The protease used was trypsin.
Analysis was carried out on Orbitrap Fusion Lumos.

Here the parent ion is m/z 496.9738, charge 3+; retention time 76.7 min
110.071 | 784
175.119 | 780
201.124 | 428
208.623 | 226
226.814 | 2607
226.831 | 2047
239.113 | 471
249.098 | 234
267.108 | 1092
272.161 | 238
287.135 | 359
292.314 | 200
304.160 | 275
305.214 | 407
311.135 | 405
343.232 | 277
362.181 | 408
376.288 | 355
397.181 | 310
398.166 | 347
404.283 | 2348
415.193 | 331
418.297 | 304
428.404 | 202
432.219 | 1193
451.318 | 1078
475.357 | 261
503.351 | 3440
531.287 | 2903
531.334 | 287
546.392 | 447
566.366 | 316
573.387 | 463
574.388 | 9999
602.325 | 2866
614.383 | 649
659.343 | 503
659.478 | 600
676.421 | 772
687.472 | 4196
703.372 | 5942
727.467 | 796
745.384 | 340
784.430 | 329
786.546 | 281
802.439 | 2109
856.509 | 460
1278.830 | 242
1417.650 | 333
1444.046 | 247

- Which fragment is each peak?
  175.12 y1 +R, 304.16 y2 +E, 432.22 y3 +Q, 531.29 y4 +V, 602.33 y5 +A, 703.37 y6 +T, 802.44 y7 +V, 404.28 b1 +[TMTpro]-V, 503.35 b2 +V, 574.39 b3 +A, 687.47 b4 +I, 786.55 b5 +V, 287.14 y2-NH3, 415.19 y3-NH3, 784.43 y7-H2O, 376.29 a1, 475.36 a2, 546.39 a3, 659.48 a4, 201.12 int VT, 272.16 int VTA, 305.21 tag ion

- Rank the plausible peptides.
  1) [TMTpro]-VVAIVTAVQER | almost certain